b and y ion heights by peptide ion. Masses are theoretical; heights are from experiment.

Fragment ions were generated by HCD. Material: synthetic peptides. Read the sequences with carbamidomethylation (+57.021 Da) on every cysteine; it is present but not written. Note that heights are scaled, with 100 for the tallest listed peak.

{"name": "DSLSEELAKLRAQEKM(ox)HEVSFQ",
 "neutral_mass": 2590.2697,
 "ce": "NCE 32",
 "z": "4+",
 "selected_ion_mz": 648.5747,
 "moz": [147.0764,203.0663,294.1448,316.1503,381.1768,403.1823,532.2249,639.7928,644.3438,661.2675,661.6703,687.3580,704.6845,730.3721,737.7073,759.3828,766.7180,797.0775,815.7408,873.9514,909.4700,966.0120,992.0018,1030.5333,1056.5232],
 "abundance": [100,38,21,7,4,6,1,8,2,1,7,2,6,4,7,19,15,9,15,2,4,2,4,1,2],
 "ion": ["y1","b2","y2","b3","y3","b4","b5","y10 2+","y16 3+","b6","b17 3+","y17 3+","b18 3+","y18 3+","b19 3+","y19 3+","b20 3+","y20 3+","b21 3+","y14 2+","y15 2+","y16 2+","b17 2+","y17 2+","b18 2+"]}

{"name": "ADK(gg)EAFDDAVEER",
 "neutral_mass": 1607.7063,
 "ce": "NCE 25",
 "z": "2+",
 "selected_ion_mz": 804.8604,
 "moz": [175.1190,304.1616,429.2092,433.2041,532.2725,558.2518,603.3097,629.2889,711.8284,718.3366,769.3419,776.3574,833.3635,891.3843,980.4319,1006.4113,1051.4691,1077.4484,1176.5167,1180.5117,1305.5593],
 "abundance": [12,13,36,28,9,30,18,24,71,23,19,35,46,7,71,7,100,7,18,65,6],
 "ion": ["y1","y2","b3","y3","y4","b4","y5","b5","y11 2+","y6","y12 2+","b6","y7","b7","y8","b8","y9","b9","b10","y10","b11"]}

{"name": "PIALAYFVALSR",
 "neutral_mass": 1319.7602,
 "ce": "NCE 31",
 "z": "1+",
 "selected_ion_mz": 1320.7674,
 "moz": [175.1190,282.1812,395.2653,466.3024,545.3406,629.3657,776.4341,875.5026,946.5397,1059.6238],
 "abundance": [46,56,33,76,28,100,84,73,76,35],
 "ion": ["y1","b3","b4","b5","y5","b6","b7","b8","b9","b10"]}

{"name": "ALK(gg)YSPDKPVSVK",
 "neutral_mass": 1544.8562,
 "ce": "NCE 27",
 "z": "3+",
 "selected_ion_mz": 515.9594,
 "moz": [147.1128,185.1284,246.1812,265.1708,329.2183,333.2133,427.2664,435.2582,478.7742,529.3344,560.3058,590.3297,650.8484,657.4294,677.3617,681.3748,700.3826,737.9169,772.4564,869.5091,889.4414,956.5411,1119.6045],
 "abundance": [15,14,2,5,4,3,18,20,11,23,34,4,3,6,7,100,2,12,2,10,2,7,2],
 "ion": ["y1","b2","y2","y5 2+","y6 2+","y3","b3","y8 2+","y9 2+","y5","y10 2+","b4","b11 2+","y6","b5","y11 2+","b12 2+","y12 2+","y7","y8","b7","y9","y10"]}

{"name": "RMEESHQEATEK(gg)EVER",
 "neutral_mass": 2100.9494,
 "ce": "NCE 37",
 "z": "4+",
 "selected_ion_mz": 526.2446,
 "moz": [175.1190,288.1489,304.1616,385.6661,387.7089,403.2299,417.1915,449.6954,514.2167,532.2725,546.2341,549.7353,600.2591,633.2661,664.7804,770.3250,774.4105,898.3836,903.4531,1004.5007,1027.4261,1075.5378,1098.4633],
 "abundance": [33,2,30,14,4,75,8,49,73,100,20,59,15,27,23,38,12,6,2,1,5,2,3],
 "ion": ["y1","b2","y2","b6 2+","y5 2+","y3","b3","b7 2+","b8 2+","y4","b4","b9 2+","b10 2+","b5","b11 2+","b6","y5","b7","y6","y7","b8","y8","b9"]}

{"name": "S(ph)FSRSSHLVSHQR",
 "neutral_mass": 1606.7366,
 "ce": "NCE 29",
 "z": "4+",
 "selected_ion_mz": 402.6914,
 "moz": [175.1190,220.6219,264.1379,292.8315,303.1775,313.6721,370.2141,402.8865,431.8972,438.7436,440.2365,480.9200,527.2685,626.3369,739.4210],
 "abundance": [15,22,27,17,51,18,24,4,38,12,27,7,100,48,16],
 "ion": ["y1","y3 2+","y4 2+","y7 3+","y2","y5 2+","y6 2+","y10 3+","y11 3+","y7 2+","y3","y12 3+","y4","y5","y6"]}

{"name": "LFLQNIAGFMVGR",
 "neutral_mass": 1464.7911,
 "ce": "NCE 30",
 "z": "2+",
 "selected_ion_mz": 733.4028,
 "moz": [175.1190,232.1404,261.1598,331.2088,374.2438,462.2493,502.3024,546.7845,609.3177,616.3453,666.3392,729.4294,737.3763,850.4604,964.5033,1092.5619,1205.6460],
 "abundance": [13,15,52,6,12,12,5,3,7,9,46,7,100,29,60,34,21],
 "ion": ["y1","y2","b2","y3","b3","y4","b4","y10 2+","y5","b5","y6","b6","y7","y8","y9","y10","y11"]}

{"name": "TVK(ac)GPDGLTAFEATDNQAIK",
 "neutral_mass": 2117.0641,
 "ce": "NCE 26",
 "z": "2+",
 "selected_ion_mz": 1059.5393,
 "moz": [147.1128,201.1234,260.1969,331.2340,371.2289,428.2504,459.2926,573.3355,640.3301,688.3624,711.3672,789.4101,810.4356,845.9178,860.4472,874.4285,911.4833,959.4813,982.5204,989.4898,1129.5887,1136.5582,1207.5953,1308.6431,1421.7271,1478.7485,1690.8282,1747.8497],
 "abundance": [6,10,6,10,43,21,5,19,3,6,6,27,10,27,29,31,5,100,4,41,6,49,50,67,5,22,19,32],
 "ion": ["y1","b2","y2","y3","b3","b4","y4","y5","b6","y6","y13 2+","y7","b8","y16 2+","y8","y17 2+","b9","y18 2+","b10","y9","b11","y10","y11","y12","y13","y14","y16","y17"]}

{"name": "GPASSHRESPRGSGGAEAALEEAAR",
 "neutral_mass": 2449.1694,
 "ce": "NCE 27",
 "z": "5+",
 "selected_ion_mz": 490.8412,
 "moz": [155.0815,175.1190,226.1186,246.1561,288.1428,317.1932,344.6848,446.2358,474.2274,497.9064,540.9207,564.5997,575.2784,588.2787,688.3624,710.8375,746.3560,759.3995,810.8773,846.3959,881.9144,938.4564],
 "abundance": [3,11,2,12,2,30,10,62,1,14,81,73,87,12,20,4,28,3,100,75,38,2],
 "ion": ["b2","y1","b3","y2","y5 2+","y3","y6 2+","y4","b15 3+","b16 3+","b17 3+","b18 3+","y5","b19 3+","y6","b15 2+","b16 2+","y7","b17 2+","b18 2+","b19 2+","b20 2+"]}

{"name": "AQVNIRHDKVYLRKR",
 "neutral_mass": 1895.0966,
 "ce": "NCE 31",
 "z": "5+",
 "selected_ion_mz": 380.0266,
 "moz": [175.1190,200.1030,286.7032,303.2139,321.5468,359.8891,368.2348,405.5754,417.7690,457.6091,459.3150,481.8165,495.3038,531.9706,533.3181,539.3300,566.3409,572.3991,607.8594],
 "abundance": [38,11,3,6,2,5,27,11,38,29,1,57,34,2,100,18,10,1,9],
 "ion": ["y1","b2","y4 2+","y2","y7 3+","y8 3+","y5 2+","y9 3+","y6 2+","y10 3+","y3","y7 2+","y11 3+","b13 3+","y12 3+","y8 2+","y13 3+","y4","y9 2+"]}